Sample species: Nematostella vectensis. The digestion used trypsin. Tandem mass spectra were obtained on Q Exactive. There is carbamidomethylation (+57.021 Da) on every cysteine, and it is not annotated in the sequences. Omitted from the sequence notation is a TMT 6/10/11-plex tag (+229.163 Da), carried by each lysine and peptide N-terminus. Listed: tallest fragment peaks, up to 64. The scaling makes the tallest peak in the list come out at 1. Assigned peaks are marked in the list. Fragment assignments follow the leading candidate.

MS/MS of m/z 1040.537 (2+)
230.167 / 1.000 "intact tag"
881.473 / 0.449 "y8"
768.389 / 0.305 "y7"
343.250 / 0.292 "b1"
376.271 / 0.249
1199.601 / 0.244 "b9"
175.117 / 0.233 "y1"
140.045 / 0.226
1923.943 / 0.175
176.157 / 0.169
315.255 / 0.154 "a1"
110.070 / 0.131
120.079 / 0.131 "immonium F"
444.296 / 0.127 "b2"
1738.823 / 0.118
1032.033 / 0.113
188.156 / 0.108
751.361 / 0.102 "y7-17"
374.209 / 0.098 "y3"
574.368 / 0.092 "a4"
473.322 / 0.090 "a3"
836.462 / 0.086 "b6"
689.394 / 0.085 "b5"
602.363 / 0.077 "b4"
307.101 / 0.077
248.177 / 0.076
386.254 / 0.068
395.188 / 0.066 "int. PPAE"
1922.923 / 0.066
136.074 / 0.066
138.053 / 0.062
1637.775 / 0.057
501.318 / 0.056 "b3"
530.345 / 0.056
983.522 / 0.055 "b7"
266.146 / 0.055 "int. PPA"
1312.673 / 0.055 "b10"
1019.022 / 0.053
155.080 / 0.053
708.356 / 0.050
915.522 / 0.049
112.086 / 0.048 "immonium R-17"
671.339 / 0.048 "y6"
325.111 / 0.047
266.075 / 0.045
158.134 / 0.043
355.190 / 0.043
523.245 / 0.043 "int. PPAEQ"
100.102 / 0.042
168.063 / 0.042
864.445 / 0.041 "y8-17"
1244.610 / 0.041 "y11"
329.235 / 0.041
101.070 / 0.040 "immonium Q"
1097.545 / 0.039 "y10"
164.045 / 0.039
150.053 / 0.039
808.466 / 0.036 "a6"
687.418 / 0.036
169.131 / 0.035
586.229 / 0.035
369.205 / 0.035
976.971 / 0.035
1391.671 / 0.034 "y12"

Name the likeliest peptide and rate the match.
LTGTSFFTDLPPAEQAR
Chance of being right: 90%

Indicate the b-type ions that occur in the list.
b1, b2, b3, b4, b5, b6, b7, b9 and b10.

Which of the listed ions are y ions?
y1, y3, y6, y7, y8, y10, y11 and y12.